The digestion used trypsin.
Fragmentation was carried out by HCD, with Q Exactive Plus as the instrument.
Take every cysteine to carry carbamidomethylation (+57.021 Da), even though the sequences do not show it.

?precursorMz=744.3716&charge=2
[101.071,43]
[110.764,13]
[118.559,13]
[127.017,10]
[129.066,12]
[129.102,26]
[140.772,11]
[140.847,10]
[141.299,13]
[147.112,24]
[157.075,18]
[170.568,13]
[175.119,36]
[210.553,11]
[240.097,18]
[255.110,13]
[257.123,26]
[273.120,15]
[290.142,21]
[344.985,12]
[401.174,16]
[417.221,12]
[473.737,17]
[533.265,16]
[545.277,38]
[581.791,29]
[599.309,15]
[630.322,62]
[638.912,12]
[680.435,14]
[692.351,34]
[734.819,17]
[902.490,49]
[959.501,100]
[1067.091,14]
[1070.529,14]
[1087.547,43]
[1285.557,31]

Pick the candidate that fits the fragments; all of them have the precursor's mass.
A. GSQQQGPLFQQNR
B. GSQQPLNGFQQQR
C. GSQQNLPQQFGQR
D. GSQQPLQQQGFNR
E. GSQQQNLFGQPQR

Candidate A. Matched b and y ions per candidate: 9 for A, 4 for B, 4 for C, 4 for D and 5 for E.

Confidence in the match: confident, 99%
Interpreted peaks: y8 (959.501), y7 (902.490), imm. Q (101.071), y9 (1087.547), y4 (545.277), y1 (175.119), y5 (692.351), QQ internal (257.123), b4 (401.174), b3 (273.120), y9-NH3 (1070.529), b3-H2O (255.110), y3 (417.221)